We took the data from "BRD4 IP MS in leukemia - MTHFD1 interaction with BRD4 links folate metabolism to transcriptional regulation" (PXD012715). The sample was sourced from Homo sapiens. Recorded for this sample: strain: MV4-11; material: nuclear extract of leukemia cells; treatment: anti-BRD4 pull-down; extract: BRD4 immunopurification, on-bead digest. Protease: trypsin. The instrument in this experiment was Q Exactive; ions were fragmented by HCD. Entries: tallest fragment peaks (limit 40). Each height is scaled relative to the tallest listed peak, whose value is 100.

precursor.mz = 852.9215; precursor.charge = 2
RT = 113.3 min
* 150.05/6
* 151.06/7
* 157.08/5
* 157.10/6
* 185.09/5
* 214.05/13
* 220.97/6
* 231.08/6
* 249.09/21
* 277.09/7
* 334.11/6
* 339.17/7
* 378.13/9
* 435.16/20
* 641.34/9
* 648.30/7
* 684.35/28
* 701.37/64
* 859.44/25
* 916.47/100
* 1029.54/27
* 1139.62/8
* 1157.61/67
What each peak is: 701.37 y6, 859.44 y8 +GT, 916.47 y9 +G, 1029.54 y10 +I, 1157.61 y12 +GA, 249.09 b2 +TM[Oxidation], 378.13 b3 +E, 435.16 b4 +G, 684.35 y6-NH3, 185.09 b2-CH4SO, 231.08 b2-H2O, 277.09 internal M[Oxidation]E, 334.11 internal M[Oxidation]EG
Possible sequences: {"TM[Oxidation]EGIGAIGGTPPAFNR": "99%"}
Mods: oxidation on M2
Molecular formula: C73H117N21O24S
Precursor error: -1.0 ppm
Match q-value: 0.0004
Source protein: Non-POU domain-containing octamer-binding protein (NONO, Q15233)
Observed mass: 1703.828 Da
Residues whose order the peaks leave open: T1-M2, G6-A7, G10-T11, P12-R17